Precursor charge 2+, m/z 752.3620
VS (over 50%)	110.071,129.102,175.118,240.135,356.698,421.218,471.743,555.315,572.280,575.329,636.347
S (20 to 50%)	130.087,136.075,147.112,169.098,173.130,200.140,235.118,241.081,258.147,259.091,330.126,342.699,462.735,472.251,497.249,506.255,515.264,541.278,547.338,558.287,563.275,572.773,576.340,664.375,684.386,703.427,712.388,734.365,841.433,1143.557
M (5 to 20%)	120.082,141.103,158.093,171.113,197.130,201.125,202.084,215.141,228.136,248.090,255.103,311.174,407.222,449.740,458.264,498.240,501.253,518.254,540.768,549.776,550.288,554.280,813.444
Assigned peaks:
immonium H	110.071
immonium F	120.082
y_2	248.090
b_6 2+	356.698
b_7 2+	421.218
b_8-H2O 2+	462.735
b_8 2+	471.743
b_9-H2O 2+	506.255
b_9 2+	515.264
a_5	547.338
b_10-H2O 2+	563.275
b_10 2+	572.280
b_5	575.329
b_6	712.388
b_7	841.433
b_10	1143.557
First choice: RLTGFHETSNIND
Confidence: 0.99
Calculated mass: 1502.7114 Da
Precursor mass error: -1.3 ppm
Share of listed intensity explained: 35%
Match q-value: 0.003
Residues the ladder does not order: R1-F5, N12-D13

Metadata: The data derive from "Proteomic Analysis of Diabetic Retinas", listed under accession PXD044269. Source species: Mus musculus. Sample conditions: strain: C57BL/6J; material: retina; extract: global proteome (no glycan enrichment). Digested with trypsin. Measured on LTQ Orbitrap Velos (HCD).